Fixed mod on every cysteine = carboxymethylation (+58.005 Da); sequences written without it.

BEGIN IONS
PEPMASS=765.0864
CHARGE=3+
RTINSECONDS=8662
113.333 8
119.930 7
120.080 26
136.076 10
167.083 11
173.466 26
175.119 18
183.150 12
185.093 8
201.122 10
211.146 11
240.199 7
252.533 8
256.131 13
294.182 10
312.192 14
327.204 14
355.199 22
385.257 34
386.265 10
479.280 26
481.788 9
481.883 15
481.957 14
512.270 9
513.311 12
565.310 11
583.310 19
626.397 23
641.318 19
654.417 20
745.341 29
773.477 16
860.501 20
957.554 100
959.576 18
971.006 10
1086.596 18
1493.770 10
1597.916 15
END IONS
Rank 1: LDIPSAVPLTAEEPSFLQPLR
Est. probability: 90%
Alternatives: none
Molecular formula: C105H169N25O32 | Monoisotopic mass: 2292.2365 Da | Error: +0.4 ppm | Source protein: Inactive rhomboid protein 1 (RHBDF1, Q96CC6) | Protein's organism: Homo sapiens | Precursor neutral mass: 2292.237 Da | Order not shown by the fragments: L1-E12, S15-F16, P19-L20
Peak identities: y_1 at 175.119, y_3 at 385.257, y_4 at 513.311, y_5 at 626.397, y_7 at 860.501, y_8 at 957.554, y_8^2 at 479.280, y_9 at 1086.596, a_2 at 201.122, int. PS-H2O at 167.083, int. IP-CO at 183.150, int. PS at 185.093, int. IP at 211.146, int. PSA at 256.131, int. PLT-H2O at 294.182, int. PLT at 312.192, int. PSAV at 355.199, int. PLTAE at 512.270, int. PLTAEE at 641.318, immonium F at 120.080

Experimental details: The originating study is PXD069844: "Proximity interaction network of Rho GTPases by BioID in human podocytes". Organism of origin: Homo sapiens. Conditions of this sample: material: immortalized podocytes, streptavidin pulldown; treatment: BioID bait Rac1; genotype: nucleotide-free mutant. Proteolysis was carried out with trypsin. Mass spectrometer used: Orbitrap Fusion.